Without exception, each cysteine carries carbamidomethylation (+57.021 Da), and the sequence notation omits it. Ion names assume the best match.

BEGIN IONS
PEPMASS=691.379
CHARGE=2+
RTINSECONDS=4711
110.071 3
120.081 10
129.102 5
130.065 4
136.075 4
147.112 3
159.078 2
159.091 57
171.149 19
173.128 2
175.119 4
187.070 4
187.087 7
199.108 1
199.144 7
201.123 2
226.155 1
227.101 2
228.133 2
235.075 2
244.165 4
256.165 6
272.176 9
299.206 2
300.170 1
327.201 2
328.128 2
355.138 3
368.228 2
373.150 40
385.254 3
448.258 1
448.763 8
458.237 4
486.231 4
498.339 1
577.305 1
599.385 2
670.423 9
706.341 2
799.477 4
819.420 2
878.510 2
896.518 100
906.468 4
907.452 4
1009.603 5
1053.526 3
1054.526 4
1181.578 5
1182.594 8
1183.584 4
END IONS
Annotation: a2 at 159.078; imm W at 159.091; y1 at 175.119; b2 at 187.070; PE-CO internal at 199.108; PE internal at 227.101; WI-CO internal at 272.176; WI internal at 300.170; y6-NH3++ at 327.201; b3-H2O at 355.138; y3-NH3 at 368.228; b3 at 373.150; y3 at 385.254; y8++ at 448.763; a4 at 458.237; b4 at 486.231; y4 at 498.339; y5 at 599.385; y6 at 670.423; y8-H2O at 878.510; y8 at 896.518; y9 at 1009.603
Best hit: GEWIPEATLPIR
Estimated confidence: 0.99
PTMs: none | Formula: C64H100N16O18 | Calculated mass: 1380.7402 Da | Source protein: serine--tRNA ligase (100114394, A0A7M7G4X7) | Location: 283-294 | Neutral mass: 1380.743 Da | Order not shown by the fragments: G1-E2, P5-E6, P10-I11

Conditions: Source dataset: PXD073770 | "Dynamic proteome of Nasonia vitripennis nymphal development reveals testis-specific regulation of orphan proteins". The origin of the sample is Nasonia vitripennis. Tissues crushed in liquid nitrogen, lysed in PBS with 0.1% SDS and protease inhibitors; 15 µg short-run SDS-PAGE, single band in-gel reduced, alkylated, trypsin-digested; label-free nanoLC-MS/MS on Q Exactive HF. Cleavage enzyme: trypsin. The instrument used was Q Exactive HF.